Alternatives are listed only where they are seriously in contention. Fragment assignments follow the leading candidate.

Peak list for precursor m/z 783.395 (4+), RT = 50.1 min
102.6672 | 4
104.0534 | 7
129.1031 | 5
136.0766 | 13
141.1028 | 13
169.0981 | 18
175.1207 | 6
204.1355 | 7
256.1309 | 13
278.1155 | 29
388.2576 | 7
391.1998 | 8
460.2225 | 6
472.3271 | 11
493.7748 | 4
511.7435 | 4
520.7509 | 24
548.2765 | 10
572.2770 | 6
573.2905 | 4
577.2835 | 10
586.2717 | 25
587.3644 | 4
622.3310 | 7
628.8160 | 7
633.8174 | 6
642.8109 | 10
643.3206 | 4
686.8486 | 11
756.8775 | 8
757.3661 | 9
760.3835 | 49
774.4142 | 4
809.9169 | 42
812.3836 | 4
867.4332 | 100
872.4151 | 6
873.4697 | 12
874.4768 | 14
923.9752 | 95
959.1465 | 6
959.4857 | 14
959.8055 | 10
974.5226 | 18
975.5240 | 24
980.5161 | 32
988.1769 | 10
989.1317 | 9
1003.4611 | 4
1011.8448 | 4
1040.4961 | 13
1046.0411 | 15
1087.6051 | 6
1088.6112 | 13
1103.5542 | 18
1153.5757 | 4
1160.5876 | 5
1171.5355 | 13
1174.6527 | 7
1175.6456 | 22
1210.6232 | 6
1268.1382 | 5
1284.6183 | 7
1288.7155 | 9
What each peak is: [(175.1207, "y1"), (472.3271, "y4"), (493.7748, "y8^2"), (622.3310, "y10^2"), (686.8486, "y11^2"), (760.3835, "y12^2"), (809.9169, "y13^2"), (867.4332, "y14^2"), (923.9752, "y15^2"), (980.5161, "y16^2"), (1046.0411, "y17^2"), (1103.5542, "y18^2"), (1210.6232, "y20^2"), (1268.1382, "y21^2"), (959.1465, "y24^3"), (1011.8448, "y26^3"), (169.0981, "b2"), (256.1309, "b3"), (812.3836, "b8"), (1040.4961, "b10"), (520.7509, "b10^2"), (1171.5355, "b11"), (586.2717, "b11^2"), (1284.6183, "b12"), (642.8109, "b12^2"), (756.8775, "b14^2"), (511.7435, "b10-H2O^2"), (141.1028, "a2"), (104.0534, "M immonium"), (959.4857, "y24^3+i")]
ID: PASPDKDTLDMLLDVFEQEQRDDLIAR, high
PTMs: none | Calculated mass: 3129.5288 Da | Bonds covered: 18 of 26 | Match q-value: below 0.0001
Further peaks fit a co-eluting peptide: YNLSLTGDDVVALGK/2 at m/z 782.92, with y2 204.1355, b2 278.1155, y4 388.2576, b3 391.1998, y9 873.4697, y10 974.5226, y11 1087.6051

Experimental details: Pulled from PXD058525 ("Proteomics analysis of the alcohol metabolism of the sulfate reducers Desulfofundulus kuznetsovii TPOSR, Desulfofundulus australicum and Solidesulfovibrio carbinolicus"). Protease used: trypsin. Peptides were fragmented with HCD and the spectra were recorded on Orbitrap Exploris 480.